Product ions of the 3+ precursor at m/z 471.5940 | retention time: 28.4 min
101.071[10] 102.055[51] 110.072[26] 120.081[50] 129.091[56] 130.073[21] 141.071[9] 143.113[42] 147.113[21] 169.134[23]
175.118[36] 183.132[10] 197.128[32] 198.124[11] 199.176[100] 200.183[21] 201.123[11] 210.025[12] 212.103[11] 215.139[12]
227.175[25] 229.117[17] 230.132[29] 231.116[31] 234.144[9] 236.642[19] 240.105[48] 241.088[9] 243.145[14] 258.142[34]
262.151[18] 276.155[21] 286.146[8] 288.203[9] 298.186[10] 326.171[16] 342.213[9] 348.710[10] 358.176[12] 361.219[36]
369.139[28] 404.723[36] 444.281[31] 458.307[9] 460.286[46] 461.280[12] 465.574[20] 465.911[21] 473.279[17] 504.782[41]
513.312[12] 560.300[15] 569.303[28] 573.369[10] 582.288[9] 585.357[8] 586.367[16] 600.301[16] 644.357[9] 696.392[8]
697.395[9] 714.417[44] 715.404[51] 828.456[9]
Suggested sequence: (+57.02)-GKVEEVELPVEK (prob. 65%); else GK(+57.02)VEEVELPVEK (prob. 5%)
Labelled peaks for the leading candidate:
mz,ion
102.055,immonium E
258.142,y2-H2O
569.303,b10(2+)
147.113,y1
276.155,y2
465.911,p-NH3(3+)
236.642,y4(2+)
600.301,b5
560.300,b10-H2O(2+)
243.145,b2
342.213,b3
582.288,b5-H2O
696.392,y6-H2O
585.357,y5

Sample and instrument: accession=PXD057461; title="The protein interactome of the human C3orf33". Taxonomy: Homo sapiens. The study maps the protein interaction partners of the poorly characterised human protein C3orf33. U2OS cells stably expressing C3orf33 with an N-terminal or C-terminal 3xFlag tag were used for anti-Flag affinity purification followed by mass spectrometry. Enzyme: trypsin. Analysis was carried out on Q Exactive.